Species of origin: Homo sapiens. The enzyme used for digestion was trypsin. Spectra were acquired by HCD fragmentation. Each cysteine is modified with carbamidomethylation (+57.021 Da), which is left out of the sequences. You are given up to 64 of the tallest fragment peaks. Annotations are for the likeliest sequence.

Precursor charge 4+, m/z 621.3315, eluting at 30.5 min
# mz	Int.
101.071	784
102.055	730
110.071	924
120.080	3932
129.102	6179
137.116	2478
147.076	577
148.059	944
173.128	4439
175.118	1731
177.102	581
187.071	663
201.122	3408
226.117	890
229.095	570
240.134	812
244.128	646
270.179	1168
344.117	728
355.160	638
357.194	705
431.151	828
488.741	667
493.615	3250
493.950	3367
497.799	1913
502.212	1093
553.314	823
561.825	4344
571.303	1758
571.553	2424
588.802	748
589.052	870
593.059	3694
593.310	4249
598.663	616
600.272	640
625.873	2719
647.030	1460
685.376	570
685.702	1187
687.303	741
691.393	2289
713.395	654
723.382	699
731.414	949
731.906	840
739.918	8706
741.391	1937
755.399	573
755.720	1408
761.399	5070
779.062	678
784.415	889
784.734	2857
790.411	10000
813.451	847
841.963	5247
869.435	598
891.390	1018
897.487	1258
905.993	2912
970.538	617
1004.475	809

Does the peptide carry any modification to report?
No, none.

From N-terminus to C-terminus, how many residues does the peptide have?
Length: 23 residues.

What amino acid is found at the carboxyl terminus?
Arginine (R)

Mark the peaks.
Imm-Q: 101.071
Imm-H: 110.071
Imm-F: 120.080
a2: 173.128
y1: 175.118
b2: 201.122
b3-H2O: 240.134
int. DK: 244.128
int. GVL: 270.179
int. GGND: 344.117
int. PMK: 357.194
y13+++: 493.615
y13+++ 13C: 493.950
y9++: 497.799
y10-NH3++: 553.314
y10++: 561.825
y21++++: 571.303
y21++++ 13C: 571.553
y22++++: 593.059
y22++++ 13C: 593.310
y11++: 625.873
y17+++: 647.030
y18+++: 685.376
y12++: 691.393
y19+++: 723.382
y13++: 739.918
y21+++: 761.399
y22+++: 790.411
y14++: 813.451
y15++: 841.963
y16-NH3++: 897.487
y16++: 905.993
b10: 1004.475

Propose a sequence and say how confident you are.
ISGGNDKQGFPMKQGVLTHGRVR
Reliability: very strong, 99%
Also possible: none in contention